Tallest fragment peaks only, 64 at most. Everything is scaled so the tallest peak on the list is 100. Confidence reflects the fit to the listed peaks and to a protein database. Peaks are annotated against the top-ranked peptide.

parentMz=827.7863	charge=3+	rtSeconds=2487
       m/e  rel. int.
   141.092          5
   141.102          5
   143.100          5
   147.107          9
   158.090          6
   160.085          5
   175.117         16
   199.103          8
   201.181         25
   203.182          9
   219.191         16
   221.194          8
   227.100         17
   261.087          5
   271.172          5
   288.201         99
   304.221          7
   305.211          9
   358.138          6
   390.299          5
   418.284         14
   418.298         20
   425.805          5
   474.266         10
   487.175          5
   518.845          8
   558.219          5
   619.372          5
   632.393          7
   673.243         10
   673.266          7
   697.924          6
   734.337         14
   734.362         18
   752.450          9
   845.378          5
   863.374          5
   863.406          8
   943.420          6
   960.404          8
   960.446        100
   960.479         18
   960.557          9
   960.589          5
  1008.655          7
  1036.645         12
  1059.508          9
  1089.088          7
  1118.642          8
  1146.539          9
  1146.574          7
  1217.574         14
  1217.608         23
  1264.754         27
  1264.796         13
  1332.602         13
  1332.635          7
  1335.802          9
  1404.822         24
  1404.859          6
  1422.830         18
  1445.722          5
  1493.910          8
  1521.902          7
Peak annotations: 158.090 y1-NH3, 175.117 y1, 227.100 internal PE, 261.087 internal EM, 271.172 y2-NH3, 288.201 y2, 305.211 tag ion, 358.138 internal PEM, 390.299 a1, 418.298 b1, 425.805 b2^2, 474.266 y4, 558.219 internal PEMEA, 619.372 internal K[iTRAQ8plex]GE, 673.243 internal PEMEAD, 734.362 y6, 752.450 b9-H2O^2, 845.378 y7-H2O, 863.406 y7, 943.420 y8-NH3, 960.446 y8, 1008.655 a4, 1036.645 b4, 1059.508 y9, 1146.539 y10, 1217.574 y11, 1264.754 b6, 1332.602 y12, 1335.802 b7, 1404.822 b8-H2O, 1422.830 b8, 1493.910 a9, 1521.902 b9
Sequences that fit:
* [iTRAQ8plex]-LK[iTRAQ8plex]GEIDASVPEMEADLR - 99%
Chemical formula: C93[13C]14H181N27[15N]2O35S
Bonds covered: 13 of 16
Measured neutral mass: 2480.337 Da

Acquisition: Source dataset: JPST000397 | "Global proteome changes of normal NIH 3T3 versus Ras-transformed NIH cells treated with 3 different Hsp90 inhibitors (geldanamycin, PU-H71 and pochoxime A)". The sample analysed here came from Mus musculus. Conditions of this sample: material: cultured fibroblast cells; time: 24 h treatment; medium: DMEM with 10% fetal bovine serum; mixed in run: normal NIH-3T3 and Ras-transformed NIH-3T3 cells treated with vehicle (DMSO), geldanamycin, PU-H71 or pochoxime A. Protease used: trypsin. Instrument for these spectra: TripleTOF 5600.